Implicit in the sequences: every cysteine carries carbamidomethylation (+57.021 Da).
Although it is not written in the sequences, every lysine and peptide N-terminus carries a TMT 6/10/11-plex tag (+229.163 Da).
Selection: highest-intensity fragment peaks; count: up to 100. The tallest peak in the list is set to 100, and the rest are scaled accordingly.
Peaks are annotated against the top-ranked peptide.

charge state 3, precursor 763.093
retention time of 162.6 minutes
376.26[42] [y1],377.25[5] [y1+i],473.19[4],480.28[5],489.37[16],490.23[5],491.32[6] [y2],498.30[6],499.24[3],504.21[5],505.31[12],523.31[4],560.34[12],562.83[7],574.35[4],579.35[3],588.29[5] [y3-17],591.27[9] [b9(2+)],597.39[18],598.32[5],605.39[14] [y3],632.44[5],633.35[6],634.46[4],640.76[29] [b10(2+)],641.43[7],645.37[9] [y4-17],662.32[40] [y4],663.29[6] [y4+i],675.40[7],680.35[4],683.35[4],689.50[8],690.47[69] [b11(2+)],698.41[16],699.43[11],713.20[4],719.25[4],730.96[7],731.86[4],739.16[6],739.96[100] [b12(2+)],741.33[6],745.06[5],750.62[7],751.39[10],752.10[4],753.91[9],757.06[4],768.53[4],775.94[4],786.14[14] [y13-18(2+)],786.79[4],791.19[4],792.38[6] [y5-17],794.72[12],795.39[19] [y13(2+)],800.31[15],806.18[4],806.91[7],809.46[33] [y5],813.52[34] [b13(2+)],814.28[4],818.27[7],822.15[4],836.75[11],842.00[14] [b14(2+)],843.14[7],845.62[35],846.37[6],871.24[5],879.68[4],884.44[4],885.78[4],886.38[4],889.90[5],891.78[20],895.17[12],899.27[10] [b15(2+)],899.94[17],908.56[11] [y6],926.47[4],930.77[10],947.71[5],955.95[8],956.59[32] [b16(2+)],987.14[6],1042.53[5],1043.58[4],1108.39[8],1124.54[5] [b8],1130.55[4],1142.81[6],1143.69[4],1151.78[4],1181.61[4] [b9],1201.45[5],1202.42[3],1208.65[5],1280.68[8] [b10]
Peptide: LNLEPDNVGVVVFGNDK - 99%
Molecular formula: C97[13C]8H169N23[15N]2O31 | Calculated mass: 2286.2625 Da | Share of listed intensity explained: 50% | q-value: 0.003 | Source protein: ATP synthase F(1) complex subunit alpha, mitochondrial (ATP5F1A, P25705) | Location: 107-123 | Organism: Homo sapiens | Precursor neutral mass: 2286.257 Da | Cleavage: one end was not made by the enzyme | Stretches of unproven order: L1-E4, P5-V8

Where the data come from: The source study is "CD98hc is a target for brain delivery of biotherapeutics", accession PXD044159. The material is from Homo sapiens. The protease used was trypsin. Tandem mass spectra were obtained on Orbitrap Fusion by means of CID fragmentation. Expect fragment mass errors of up to 0.5 m/z.